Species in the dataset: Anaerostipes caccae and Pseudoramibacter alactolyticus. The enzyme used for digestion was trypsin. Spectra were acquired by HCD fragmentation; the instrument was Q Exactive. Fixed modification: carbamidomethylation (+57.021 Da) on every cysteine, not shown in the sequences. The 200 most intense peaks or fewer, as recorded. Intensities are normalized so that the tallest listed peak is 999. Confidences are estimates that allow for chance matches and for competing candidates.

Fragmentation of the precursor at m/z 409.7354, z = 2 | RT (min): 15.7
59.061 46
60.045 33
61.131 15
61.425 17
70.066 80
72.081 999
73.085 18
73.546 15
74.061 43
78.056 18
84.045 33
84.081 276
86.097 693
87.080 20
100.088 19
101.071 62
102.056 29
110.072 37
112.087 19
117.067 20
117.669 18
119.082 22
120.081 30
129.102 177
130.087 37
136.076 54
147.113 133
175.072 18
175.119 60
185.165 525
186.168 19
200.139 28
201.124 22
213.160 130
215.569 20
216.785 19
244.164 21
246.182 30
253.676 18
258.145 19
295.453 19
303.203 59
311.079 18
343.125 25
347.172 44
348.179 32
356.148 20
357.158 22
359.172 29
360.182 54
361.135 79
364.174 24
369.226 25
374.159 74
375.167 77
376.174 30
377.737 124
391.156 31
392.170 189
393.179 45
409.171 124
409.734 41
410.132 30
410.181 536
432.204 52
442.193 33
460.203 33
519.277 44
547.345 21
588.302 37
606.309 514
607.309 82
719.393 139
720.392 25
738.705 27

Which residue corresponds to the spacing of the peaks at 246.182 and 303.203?
A residue mass of 57.021, that of glycine (G), matches the observed gap of 57.021.

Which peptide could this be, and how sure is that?
- VLSSEGVK [0.99]

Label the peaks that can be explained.
| m/z | ion |
|---|---|
| 60.05 | Imm-S |
| 72.08 | Imm-V |
| 73.09 | Imm-V isotope |
| 84.05 | Imm-E-H2O |
| 84.08 | Imm-K-NH3 |
| 86.10 | Imm-L/I |
| 102.06 | Imm-E |
| 129.10 | y1-H2O |
| 130.09 | y1-NH3 |
| 147.11 | y1 |
| 175.07 | int(SS) |
| 185.17 | a2 |
| 186.17 | a2 isotope |
| 201.12 | int(LS) |
| 213.16 | b2 |
| 246.18 | y2 |
| 303.20 | y3 |
| 361.14 | int(SSEG) |
| 409.73 | prec 2+ |
| 519.28 | y5 |
| 588.30 | y6-H2O |
| 606.31 | y6 |
| 607.31 | y6 isotope |
| 719.39 | y7 |
| 720.39 | y7 isotope |